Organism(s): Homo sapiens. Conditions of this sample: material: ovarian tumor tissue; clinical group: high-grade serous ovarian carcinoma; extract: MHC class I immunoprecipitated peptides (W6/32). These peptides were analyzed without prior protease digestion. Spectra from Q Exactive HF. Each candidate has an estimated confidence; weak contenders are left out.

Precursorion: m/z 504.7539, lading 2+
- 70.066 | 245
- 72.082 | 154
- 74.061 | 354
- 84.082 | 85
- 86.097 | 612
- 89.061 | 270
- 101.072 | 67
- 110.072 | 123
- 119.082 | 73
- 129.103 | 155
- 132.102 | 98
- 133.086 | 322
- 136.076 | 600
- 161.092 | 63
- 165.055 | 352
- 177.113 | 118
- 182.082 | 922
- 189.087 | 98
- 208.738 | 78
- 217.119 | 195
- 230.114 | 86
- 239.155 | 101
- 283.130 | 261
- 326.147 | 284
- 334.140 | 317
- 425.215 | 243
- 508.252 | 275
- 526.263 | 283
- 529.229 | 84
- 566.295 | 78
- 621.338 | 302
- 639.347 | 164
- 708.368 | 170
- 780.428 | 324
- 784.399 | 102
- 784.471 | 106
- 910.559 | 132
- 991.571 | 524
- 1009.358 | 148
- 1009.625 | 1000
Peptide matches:
- STHVTISTY (prob. 99%)
Modifications: none
Molecular formula: C44H69N11O16
Error: +0.9 ppm
Explained intensity: 49%
Bond coverage: 7 of 8
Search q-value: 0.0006
Protein: Ribosomal oxygenase 2 (RIOX2, Q8IUF8)
Protein positions: 251-259
Protein's organism: Homo sapiens
Residues whose order the peaks leave open: S1-T2
Peak identities:
182.082  y1
86.097  imm L/I
136.076  imm Y
74.061  imm T
621.338  b6-H2O
326.147  b3
526.263  b5
508.252  b5-H2O
283.130  y2
425.215  b4
708.368  b7-H2O
639.347  b6
72.082  imm V
110.072  imm H
189.087  b2
161.092  a2